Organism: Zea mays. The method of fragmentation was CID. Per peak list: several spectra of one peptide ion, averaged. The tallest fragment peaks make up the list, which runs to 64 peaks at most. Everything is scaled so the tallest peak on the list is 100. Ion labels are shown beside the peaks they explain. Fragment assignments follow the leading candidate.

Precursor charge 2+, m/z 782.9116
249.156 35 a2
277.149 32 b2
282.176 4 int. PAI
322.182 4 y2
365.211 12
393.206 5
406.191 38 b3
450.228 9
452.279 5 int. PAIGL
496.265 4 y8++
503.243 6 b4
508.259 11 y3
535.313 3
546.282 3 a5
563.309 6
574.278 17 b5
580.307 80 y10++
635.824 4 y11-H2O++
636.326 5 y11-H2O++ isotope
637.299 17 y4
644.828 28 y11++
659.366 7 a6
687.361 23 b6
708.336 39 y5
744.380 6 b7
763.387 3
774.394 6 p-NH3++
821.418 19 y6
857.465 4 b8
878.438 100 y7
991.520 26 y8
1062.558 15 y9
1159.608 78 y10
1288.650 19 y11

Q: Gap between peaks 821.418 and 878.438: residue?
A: Difference 57.020, in line with glycine (G) (residue mass 57.021).

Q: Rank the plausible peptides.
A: YIEPAIGLAEWFR
Est. probability: 0.99